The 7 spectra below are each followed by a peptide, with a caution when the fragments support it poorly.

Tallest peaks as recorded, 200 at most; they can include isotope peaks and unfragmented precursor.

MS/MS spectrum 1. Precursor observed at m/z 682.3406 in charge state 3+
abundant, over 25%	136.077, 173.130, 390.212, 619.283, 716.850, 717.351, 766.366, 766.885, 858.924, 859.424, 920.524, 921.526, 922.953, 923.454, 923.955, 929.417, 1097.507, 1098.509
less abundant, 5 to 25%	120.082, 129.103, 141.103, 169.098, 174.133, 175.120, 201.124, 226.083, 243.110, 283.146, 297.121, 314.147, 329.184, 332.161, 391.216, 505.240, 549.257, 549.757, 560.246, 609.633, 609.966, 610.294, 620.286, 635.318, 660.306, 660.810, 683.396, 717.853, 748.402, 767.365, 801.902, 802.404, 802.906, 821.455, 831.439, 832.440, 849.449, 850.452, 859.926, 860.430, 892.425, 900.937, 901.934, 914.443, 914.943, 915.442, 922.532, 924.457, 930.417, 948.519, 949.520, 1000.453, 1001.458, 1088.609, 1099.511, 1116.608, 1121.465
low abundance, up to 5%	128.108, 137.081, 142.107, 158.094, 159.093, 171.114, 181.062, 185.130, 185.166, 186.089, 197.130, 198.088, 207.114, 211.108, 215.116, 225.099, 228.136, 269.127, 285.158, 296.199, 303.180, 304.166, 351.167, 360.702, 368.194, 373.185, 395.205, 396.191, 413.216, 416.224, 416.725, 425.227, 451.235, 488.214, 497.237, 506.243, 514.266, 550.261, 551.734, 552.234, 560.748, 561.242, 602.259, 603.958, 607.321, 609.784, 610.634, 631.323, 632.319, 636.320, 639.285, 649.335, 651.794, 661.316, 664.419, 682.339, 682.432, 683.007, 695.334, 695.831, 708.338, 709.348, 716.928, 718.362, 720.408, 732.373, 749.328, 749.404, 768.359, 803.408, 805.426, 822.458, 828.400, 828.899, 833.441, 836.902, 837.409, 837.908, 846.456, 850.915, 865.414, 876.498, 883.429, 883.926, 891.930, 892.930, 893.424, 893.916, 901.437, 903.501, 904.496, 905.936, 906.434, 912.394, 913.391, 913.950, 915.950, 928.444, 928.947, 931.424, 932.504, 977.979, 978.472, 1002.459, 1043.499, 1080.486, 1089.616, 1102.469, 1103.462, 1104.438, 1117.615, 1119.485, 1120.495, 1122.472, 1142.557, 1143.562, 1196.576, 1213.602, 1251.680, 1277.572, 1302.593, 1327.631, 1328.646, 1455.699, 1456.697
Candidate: unknown

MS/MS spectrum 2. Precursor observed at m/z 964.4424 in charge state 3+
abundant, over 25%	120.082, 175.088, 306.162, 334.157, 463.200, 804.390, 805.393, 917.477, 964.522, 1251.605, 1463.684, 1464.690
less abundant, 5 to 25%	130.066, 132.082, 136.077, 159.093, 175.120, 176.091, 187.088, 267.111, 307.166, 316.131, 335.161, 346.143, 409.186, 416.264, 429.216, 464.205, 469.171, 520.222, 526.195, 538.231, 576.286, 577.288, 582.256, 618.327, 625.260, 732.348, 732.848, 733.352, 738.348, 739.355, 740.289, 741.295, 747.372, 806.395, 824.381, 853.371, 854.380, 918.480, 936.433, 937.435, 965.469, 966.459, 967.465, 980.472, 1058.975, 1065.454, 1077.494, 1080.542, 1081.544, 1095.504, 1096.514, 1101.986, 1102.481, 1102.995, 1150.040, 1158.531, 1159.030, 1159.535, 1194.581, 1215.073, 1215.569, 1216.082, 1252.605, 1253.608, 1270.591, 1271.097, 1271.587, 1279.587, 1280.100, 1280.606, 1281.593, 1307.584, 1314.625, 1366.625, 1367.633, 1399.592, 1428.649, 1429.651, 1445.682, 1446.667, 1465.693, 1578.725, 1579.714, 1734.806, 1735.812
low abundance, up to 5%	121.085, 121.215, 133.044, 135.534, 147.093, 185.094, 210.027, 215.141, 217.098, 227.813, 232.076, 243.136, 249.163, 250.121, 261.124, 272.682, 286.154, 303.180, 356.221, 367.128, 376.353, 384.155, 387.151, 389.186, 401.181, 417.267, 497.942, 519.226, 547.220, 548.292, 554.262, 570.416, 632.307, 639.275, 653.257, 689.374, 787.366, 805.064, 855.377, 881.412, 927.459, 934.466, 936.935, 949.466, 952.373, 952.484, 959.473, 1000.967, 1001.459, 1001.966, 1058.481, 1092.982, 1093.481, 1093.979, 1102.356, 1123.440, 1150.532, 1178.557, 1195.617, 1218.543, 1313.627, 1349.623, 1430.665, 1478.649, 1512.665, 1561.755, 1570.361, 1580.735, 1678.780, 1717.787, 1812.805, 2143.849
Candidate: FWEIISDEHGVDPN[+0.9840]GNYIGESDLQR [confident]
Error: +0.3 ppm
Peak annotations: y1 = 175.120, y2 = 303.180, y3 = 416.264, y5 = 618.327, y6 = 747.372, y7 = 804.390, y8 = 917.477, y9 = 1080.542, y10 = 1194.581, y11 = 1251.605, y12 = 1366.625, y13 = 1463.684, y13++ = 732.348, y14 = 1578.725, y16 = 1734.806, y17++ = 936.433, y18++ = 1000.967, y19++ = 1058.481, y20++ = 1101.986, y21++ = 1158.531, y22++ = 1215.073, y23++ = 1279.587, b2 = 334.157, b3 = 463.200, b4 = 576.286, b5 = 689.374, b11 = 1313.627, b12 = 1428.649, y2-NH3 = 286.154, y7-NH3 = 787.366, y13-H2O = 1445.682, y13-NH3 = 1446.667, y16-NH3 = 1717.787, y20-H2O++ = 1092.982, y23-H2O++ = 1270.591, a2 = 306.162, a4 = 548.292, internal-EI-CO = 215.141, internal-EI = 243.136, internal-EH = 267.111, internal-WE = 316.131, internal-EII = 356.221, internal-PN[+0.9840]GN = 384.155, internal-HGVD = 409.186, internal-WEI = 429.216, internal-SDEH = 469.171, internal-PN[+0.9840]GNY = 547.220, Imm-F = 120.082, Imm-Y = 136.077, Imm-W = 159.093, Imm-F M+1 = 121.085, a2 M+1 = 307.166, b2 M+1 = 335.161, y3 M+1 = 417.267, b3 M+1 = 464.205, b4 M+1 = 577.288, y13++ M+1 = 732.848, y13++ M+2 = 733.352, y7 M+1 = 805.393, y7 M+2 = 806.395, y8 M+1 = 918.480, y17++ M+1 = 936.935, y17++ M+2 = 937.435, y19++ M+1 = 1058.975, y9 M+1 = 1081.544, y20-H2O++ M+1 = 1093.481, y20-H2O++ M+2 = 1093.979, y20++ M+1 = 1102.481, y21++ M+1 = 1159.030, y21++ M+2 = 1159.535, y22++ M+1 = 1215.569, y11 M+1 = 1252.605, y11 M+2 = 1253.608, y23-H2O++ M+1 = 1271.097, y23++ M+1 = 1280.100, y23++ M+2 = 1280.606, y12 M+1 = 1367.633, b12 M+1 = 1429.651, b12 M+2 = 1430.665, y13 M+1 = 1464.690, y13 M+2 = 1465.693, y16 M+1 = 1735.812

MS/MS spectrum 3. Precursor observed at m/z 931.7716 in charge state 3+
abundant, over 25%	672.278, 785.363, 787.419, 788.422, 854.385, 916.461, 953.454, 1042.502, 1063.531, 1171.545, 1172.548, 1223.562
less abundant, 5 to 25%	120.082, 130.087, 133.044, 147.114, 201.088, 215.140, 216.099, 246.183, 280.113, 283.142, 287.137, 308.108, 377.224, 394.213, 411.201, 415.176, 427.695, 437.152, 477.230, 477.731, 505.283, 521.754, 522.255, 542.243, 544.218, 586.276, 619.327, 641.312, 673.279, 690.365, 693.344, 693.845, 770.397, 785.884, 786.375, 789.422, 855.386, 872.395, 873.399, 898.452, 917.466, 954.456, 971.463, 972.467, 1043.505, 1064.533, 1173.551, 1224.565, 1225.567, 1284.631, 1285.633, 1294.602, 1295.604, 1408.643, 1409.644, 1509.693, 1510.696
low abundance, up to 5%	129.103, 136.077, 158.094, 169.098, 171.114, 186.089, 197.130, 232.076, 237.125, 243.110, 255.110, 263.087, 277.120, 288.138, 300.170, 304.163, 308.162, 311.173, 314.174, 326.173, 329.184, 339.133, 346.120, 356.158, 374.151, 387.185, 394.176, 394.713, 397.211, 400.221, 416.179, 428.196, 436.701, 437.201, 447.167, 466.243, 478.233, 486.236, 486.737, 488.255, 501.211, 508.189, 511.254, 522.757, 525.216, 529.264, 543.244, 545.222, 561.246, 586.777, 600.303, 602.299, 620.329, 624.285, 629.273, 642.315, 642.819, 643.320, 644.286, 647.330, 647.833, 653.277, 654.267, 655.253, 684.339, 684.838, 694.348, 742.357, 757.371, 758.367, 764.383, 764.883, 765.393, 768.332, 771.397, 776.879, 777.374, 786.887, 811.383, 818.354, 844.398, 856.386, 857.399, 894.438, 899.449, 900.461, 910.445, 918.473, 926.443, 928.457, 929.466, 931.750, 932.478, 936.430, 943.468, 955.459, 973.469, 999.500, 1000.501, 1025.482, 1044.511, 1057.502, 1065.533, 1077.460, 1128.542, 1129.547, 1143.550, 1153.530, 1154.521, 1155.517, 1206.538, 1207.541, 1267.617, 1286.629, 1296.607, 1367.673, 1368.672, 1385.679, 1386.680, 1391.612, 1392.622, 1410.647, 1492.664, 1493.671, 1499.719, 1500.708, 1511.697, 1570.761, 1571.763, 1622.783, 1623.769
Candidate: [+43.0058]-AYHEQLSVAEITNAC[+57.0215]FEPANQMVK [leaning]
Peak annotations: y1 = 147.114, y2 = 246.183, y3 = 377.224, y4 = 505.283, y5 = 619.327, y6 = 690.365, y7 = 787.419, y7++ = 394.213, y8 = 916.461, y9 = 1063.531, y10 = 1223.562, y11 = 1294.602, y12 = 1408.643, y13 = 1509.693, y14 = 1622.783, b3 = 415.176, b4 = 544.218, b5 = 672.278, b6 = 785.363, b7 = 872.395, b7++ = 436.701, b8 = 971.463, b8++ = 486.236, b9 = 1042.502, b9++ = 521.754, b10 = 1171.545, b10++ = 586.276, b11 = 1284.631, b12 = 1385.679, b12++ = 693.344, b13 = 1499.719, b14 = 1570.761, b14++ = 785.884, y1-H2O = 129.103, y1-NH3 = 130.087, y4-NH3 = 488.255, y5-NH3 = 602.299, y7-NH3 = 770.397, y8-H2O = 898.452, y10-NH3 = 1206.538, y12-NH3 = 1391.612, y13-NH3 = 1492.664, b5-H2O = 654.267, b5-NH3 = 655.253, b6-NH3 = 768.332, b7-H2O = 854.385, b7-H2O++ = 427.695, b8-H2O = 953.454, b8-H2O++ = 477.230, b9-NH3 = 1025.482, b10-H2O = 1153.530, b10-NH3 = 1154.521, b12-H2O = 1367.673, b12-H2O++ = 684.339, b14-H2O++ = 776.879, b14-NH3++ = 777.374, a5 = 644.286, a6 = 757.371, a7 = 844.398, a8 = 943.468, a10 = 1143.550, internal-NA-CO = 158.094, internal-PA = 169.098, internal-VA = 171.114, internal-NA = 186.089, internal-IT-H2O = 197.130, internal-AE = 201.088, internal-IT = 215.140, internal-TN = 216.099, internal-AC[+57.0215] = 232.076, internal-NQ = 243.110, internal-FE = 277.120, internal-C[+57.0215]F-CO = 280.113, internal-PAN = 283.142, internal-TNA = 287.137, internal-C[+57.0215]F = 308.108, internal-QLS-H2O = 311.173, internal-AEI = 314.174, internal-QLS = 329.184, internal-NAC[+57.0215] = 346.120, internal-NQM = 374.151, internal-ITNA = 400.221, internal-PANQ = 411.201, internal-C[+57.0215]FE = 437.152, internal-TNAC[+57.0215] = 447.167, internal-AC[+57.0215]FE = 508.189, internal-PANQM = 542.243, internal-PANQMV = 641.312, Imm-F = 120.082, Imm-C(cam) = 133.044, Imm-Y = 136.077, internal-TNA M+1 = 288.138, y7++ M+1 = 394.713, b3 M+1 = 416.179, b7-H2O++ M+1 = 428.196, b7++ M+1 = 437.201, b8-H2O++ M+1 = 477.731, b8-H2O++ M+2 = 478.233, b8++ M+1 = 486.737, b9++ M+1 = 522.255, b9++ M+2 = 522.757, internal-PANQM M+1 = 543.244, b4 M+1 = 545.222, b10++ M+1 = 586.777, y5 M+1 = 620.329, internal-PANQMV M+1 = 642.315, internal-PANQMV M+2 = 643.320, b5 M+1 = 673.279, b12-H2O++ M+1 = 684.838, b12++ M+1 = 693.845, b12++ M+2 = 694.348, y7-NH3 M+1 = 771.397, y7 M+1 = 788.422, y7 M+2 = 789.422, b7-H2O M+1 = 855.386, b7-H2O M+2 = 856.386, b7 M+1 = 873.399, y8-H2O M+1 = 899.449, y8 M+1 = 917.466, y8 M+2 = 918.473, b8-H2O M+1 = 954.456, b8-H2O M+2 = 955.459, b8 M+1 = 972.467, b8 M+2 = 973.469, b9 M+1 = 1043.505, b9 M+2 = 1044.511, y9 M+1 = 1064.533, y9 M+2 = 1065.533, b10-NH3 M+1 = 1155.517, b10 M+1 = 1172.548, b10 M+2 = 1173.551, y10-NH3 M+1 = 1207.541, y10 M+1 = 1224.565, y10 M+2 = 1225.567, b11 M+1 = 1285.633, b11 M+2 = 1286.629, y11 M+1 = 1295.604, y11 M+2 = 1296.607, b12-H2O M+1 = 1368.672, b12 M+1 = 1386.680, y12-NH3 M+1 = 1392.622, y12 M+1 = 1409.644, y12 M+2 = 1410.647, y13-NH3 M+1 = 1493.671, y13 M+1 = 1510.696, y13 M+2 = 1511.697, b14 M+1 = 1571.763

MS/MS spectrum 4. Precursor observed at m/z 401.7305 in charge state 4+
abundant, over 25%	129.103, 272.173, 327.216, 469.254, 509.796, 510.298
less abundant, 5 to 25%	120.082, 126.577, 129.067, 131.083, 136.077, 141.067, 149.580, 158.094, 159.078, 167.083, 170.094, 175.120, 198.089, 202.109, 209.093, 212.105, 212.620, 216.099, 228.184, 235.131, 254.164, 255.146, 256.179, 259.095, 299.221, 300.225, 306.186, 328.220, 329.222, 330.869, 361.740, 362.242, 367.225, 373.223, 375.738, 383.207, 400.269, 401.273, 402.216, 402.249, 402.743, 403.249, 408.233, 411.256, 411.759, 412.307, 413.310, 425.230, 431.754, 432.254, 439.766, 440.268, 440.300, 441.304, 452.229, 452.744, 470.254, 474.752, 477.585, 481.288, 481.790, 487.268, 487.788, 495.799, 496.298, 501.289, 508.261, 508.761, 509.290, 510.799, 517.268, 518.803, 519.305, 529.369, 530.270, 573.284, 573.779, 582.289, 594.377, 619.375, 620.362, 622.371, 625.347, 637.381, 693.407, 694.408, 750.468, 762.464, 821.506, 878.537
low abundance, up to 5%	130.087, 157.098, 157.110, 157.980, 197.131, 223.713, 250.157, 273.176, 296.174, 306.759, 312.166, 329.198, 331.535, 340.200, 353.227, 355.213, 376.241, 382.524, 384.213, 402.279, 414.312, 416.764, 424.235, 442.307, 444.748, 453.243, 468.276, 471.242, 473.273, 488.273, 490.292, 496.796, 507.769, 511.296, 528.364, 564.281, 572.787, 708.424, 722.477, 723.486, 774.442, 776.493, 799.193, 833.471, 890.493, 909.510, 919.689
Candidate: not identified

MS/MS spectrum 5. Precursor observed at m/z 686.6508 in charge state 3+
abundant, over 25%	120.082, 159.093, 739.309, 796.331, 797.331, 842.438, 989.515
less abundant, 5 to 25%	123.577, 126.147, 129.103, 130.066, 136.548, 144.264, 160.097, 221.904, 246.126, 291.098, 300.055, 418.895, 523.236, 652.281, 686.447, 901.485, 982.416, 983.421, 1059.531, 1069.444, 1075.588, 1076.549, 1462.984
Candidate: ALRLDTGN[+0.9840]FSWGSEC[+57.0215]STR [leaning]
Peak annotations: y4 = 523.236, y5 = 652.281, y6 = 739.309, y7 = 796.331, y8 = 982.416, y9 = 1069.444, b8 = 842.438, b9 = 989.515, b10 = 1076.549, b10-NH3 = 1059.531, Imm-F = 120.082, Imm-W = 159.093, Imm-W M+1 = 160.097, y7 M+1 = 797.331, y8 M+1 = 983.421

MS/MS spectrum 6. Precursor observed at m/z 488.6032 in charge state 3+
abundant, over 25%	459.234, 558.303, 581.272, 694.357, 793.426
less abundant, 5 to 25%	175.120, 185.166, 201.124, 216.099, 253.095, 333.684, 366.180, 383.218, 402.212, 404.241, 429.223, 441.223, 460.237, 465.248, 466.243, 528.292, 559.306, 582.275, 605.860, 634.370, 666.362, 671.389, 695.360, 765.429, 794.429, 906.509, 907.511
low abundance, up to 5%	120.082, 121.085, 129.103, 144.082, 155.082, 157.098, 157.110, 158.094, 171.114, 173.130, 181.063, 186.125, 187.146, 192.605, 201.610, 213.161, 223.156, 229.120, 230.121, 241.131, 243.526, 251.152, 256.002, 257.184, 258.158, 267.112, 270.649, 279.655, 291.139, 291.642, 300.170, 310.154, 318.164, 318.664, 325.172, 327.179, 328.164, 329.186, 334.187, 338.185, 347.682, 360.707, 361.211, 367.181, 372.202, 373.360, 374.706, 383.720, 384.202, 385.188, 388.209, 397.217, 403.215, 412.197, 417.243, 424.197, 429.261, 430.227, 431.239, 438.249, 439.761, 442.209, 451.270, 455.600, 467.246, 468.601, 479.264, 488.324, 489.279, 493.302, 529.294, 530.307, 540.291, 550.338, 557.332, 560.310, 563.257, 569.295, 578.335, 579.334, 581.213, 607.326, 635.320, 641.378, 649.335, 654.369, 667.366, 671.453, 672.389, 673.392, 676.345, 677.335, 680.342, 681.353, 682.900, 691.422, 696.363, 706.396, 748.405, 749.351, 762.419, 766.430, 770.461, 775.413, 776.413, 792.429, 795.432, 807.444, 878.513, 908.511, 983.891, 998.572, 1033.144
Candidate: SQIHDIVLVGGST[-18.0106]R [fairly confident]; or SQIHDIVLVGGS[-18.0106]TR [doubtful]
Error: -1.0 ppm
Peak annotations (best match): y1 = 175.120, y2 = 258.158, y4 = 402.212, y4++ = 201.610, y5 = 459.234, y6 = 558.303, y6++ = 279.655, y7 = 671.389, y8 = 770.461, y10 = 998.572, b2 = 216.099, b3 = 329.186, b4 = 466.243, b5 = 581.272, b5++ = 291.139, b6 = 694.357, b6++ = 347.682, b7 = 793.426, b7++ = 397.217, b8 = 906.509, y1-H2O = 157.110, y1-NH3 = 158.094, y2-NH3 = 241.131, y3-H2O = 327.179, y3-NH3 = 328.164, y4-H2O = 384.202, y4-NH3 = 385.188, y4-H2O++ = 192.605, y5-H2O = 441.223, y5-NH3 = 442.209, y6-H2O = 540.291, y6-H2O++ = 270.649, b5-H2O = 563.257, b6-H2O = 676.345, b6-NH3 = 677.335, b7-H2O = 775.413, b7-H2O++ = 388.209, a4 = 438.249, a6 = 666.362, a7 = 765.429, a8 = 878.513, internal-VG-CO = 129.103, internal-VG = 157.098, internal-IV-CO = 185.166, internal-DI-CO = 201.124, internal-IV = 213.161, internal-IH-CO = 223.156, internal-DI = 229.120, internal-IH = 251.152, internal-HD = 253.095, internal-IHD = 366.180, internal-HDIV = 465.248, internal-IHDI = 479.264, b5++ M+1 = 291.642, internal-IHD M+1 = 367.181, y4 M+1 = 403.215, y5 M+1 = 460.237, b4 M+1 = 467.246, y6 M+1 = 559.306, y6 M+2 = 560.310, b5 M+1 = 582.275, a6 M+1 = 667.366, y7 M+1 = 672.389, y7 M+2 = 673.392, b6 M+1 = 695.360, b6 M+2 = 696.363, a7 M+1 = 766.430, b7-H2O M+1 = 776.413, b7 M+1 = 794.429, b7 M+2 = 795.432, b8 M+1 = 907.511, b8 M+2 = 908.511

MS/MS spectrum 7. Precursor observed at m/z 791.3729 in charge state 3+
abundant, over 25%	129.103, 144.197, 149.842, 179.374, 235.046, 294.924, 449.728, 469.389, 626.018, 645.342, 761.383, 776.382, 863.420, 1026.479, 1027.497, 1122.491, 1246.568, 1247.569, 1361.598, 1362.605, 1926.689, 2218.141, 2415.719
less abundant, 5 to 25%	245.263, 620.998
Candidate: KVQEFEHIN[+0.9840]GYYSMPEMIR [fairly confident]
Error: -0.3 ppm
Peak annotations: y5 = 645.342, y6 = 776.382, y7 = 863.420, y8 = 1026.479, y10 = 1246.568, y11 = 1361.598, b6 = 761.383, b7++ = 449.728, y10 M+1 = 1247.569, y11 M+1 = 1362.605

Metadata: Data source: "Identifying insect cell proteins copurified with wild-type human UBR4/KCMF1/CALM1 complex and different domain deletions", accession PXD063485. Species: Trichoplusia ni. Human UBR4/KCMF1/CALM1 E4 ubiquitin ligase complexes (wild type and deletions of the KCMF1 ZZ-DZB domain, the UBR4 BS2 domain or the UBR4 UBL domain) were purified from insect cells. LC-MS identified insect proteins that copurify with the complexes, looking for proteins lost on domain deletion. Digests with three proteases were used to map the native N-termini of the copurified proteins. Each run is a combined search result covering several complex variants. The sample: strain: High Five cells; material: purified recombinant human UBR4/KCMF1/CALM1 complex with copurified insect proteins; extract: HisTrap affinity and size-exclusion purification. Proteolysis was carried out with trypsin. Instrument used: Orbitrap Exploris 480. Fragmentation used: HCD.